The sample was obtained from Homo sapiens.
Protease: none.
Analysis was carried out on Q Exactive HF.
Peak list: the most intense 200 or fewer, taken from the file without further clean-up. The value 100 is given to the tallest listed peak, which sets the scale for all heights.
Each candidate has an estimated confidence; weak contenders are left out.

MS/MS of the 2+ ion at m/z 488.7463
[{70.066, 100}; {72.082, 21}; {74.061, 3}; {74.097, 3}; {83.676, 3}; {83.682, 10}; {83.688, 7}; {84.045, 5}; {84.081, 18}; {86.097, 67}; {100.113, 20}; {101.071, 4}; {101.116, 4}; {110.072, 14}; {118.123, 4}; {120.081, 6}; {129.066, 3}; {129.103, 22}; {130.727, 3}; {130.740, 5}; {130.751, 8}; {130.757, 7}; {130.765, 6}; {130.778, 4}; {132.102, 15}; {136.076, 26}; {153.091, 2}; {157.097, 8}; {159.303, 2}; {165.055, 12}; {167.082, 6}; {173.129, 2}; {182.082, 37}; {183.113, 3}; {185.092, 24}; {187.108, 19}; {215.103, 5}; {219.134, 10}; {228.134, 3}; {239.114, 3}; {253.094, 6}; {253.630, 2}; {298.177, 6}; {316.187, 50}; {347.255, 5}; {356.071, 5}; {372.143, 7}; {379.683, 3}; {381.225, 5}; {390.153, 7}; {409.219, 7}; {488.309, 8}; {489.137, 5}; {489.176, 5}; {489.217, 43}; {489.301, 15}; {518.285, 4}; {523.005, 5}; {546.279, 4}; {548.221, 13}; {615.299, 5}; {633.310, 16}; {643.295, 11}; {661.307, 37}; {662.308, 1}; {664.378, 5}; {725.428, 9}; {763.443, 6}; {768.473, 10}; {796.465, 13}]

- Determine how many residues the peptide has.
  A total of 9 residues.

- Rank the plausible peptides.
  DHHTGLPSI, probability 99%

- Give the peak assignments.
  * 70.066 = imm P
* 74.061 = imm T
* 86.097 = imm L/I
* 110.072 = imm H
* 132.102 = y1+
* 157.097 = int. PS-CO
* 167.082 = int. PS-H2O
* 185.092 = int. PS
* 219.134 = y2+
* 239.114 = int. HT
* 253.094 = b2+
* 298.177 = y3-H2O+
* 316.187 = y3+
* 372.143 = b3-H2O+
* 379.683 = b7++
* 390.153 = b3+
* 409.219 = int. HTGL
* 548.221 = b5+
* 633.310 = a6+
* 643.295 = b6-H2O+
* 661.307 = b6+
* 662.308 = b6+ isotope